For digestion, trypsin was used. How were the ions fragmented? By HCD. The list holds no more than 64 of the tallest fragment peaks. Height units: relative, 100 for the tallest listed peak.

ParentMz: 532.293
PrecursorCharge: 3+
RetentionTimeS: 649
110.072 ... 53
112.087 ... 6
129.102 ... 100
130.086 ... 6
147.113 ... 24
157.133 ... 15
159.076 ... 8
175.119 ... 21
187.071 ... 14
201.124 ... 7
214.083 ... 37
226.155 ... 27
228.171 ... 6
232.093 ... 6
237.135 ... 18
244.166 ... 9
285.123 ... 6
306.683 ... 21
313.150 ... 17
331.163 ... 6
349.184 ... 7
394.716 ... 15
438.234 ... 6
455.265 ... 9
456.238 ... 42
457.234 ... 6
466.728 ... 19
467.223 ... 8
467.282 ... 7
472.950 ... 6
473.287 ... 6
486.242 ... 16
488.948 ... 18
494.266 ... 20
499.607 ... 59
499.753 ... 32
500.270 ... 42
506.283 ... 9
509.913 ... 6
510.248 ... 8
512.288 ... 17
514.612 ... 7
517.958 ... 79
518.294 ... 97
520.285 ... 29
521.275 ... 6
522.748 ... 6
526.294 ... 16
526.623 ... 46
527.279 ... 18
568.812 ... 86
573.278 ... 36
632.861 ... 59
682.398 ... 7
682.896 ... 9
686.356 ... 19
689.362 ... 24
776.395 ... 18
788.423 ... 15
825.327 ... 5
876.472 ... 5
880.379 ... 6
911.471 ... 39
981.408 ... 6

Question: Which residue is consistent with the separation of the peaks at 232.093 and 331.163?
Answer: The two peaks differ by 99.070; this matches valine (V), residue mass 99.068.

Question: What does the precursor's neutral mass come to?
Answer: A neutral mass of 1593.857 Da follows from (m/z − 1.00728) × 3.

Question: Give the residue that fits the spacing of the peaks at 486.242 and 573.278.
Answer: The gap amounts to 87.036; the matching residue is serine (S) at residue mass 87.032.

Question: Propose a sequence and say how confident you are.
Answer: [+43.0058]-STVKPKPQLSHSSR, firm

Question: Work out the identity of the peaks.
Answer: 110.072 -> imm. H, 112.087 -> imm. R-NH3, 175.119 -> y1, 214.083 -> b2-H2O, 232.093 -> b2, 313.150 -> b3-H2O, 331.163 -> b3, 349.184 -> y3, 455.265 -> b8++, 456.238 -> y8++, 486.242 -> y4, 488.948 -> y13+++, 520.285 -> y9++, 526.294 -> parent-H2O+++, 526.623 -> parent-NH3+++, 568.812 -> y10++, 573.278 -> y5, 632.861 -> y11++, 682.398 -> y12++, 682.896 -> y12++ isotope, 686.356 -> y6, 911.471 -> y8